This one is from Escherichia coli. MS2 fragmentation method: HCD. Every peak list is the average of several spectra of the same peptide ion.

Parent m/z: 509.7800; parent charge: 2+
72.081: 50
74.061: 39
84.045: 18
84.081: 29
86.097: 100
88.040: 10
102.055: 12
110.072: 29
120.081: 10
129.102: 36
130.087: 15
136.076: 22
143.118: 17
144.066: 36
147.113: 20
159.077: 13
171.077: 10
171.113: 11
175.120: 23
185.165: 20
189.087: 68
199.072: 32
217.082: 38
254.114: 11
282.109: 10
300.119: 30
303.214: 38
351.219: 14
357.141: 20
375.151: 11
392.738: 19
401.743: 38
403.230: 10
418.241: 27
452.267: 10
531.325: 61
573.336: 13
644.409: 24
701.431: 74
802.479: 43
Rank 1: DTTGLIDRK (prob. 99%)
Formula: C42H75N13O16
Matched intensity: 75%
Bonds covered: 8 of 8
Order not shown by the fragments: none
Peaks accounted for: imm(T) at 74.061, imm(K-NH3) at 84.081, imm(L/I) at 86.097, a1 at 88.040, y1-H2O at 129.102, y1-NH3 at 130.087, int GL-CO at 143.118, y1 at 147.113, int TG at 159.077, int GL at 171.113, a2 at 189.087, b2-H2O at 199.072, b2 at 217.082, b3-H2O at 300.119, y2 at 303.214, y6^2 at 351.219, b4-H2O at 357.141, b4 at 375.151, y7-H2O^2 at 392.738, y7^2 at 401.743, y3 at 418.241, y8^2 at 452.267, y4 at 531.325, y5 at 644.409, y6 at 701.431, y7 at 802.479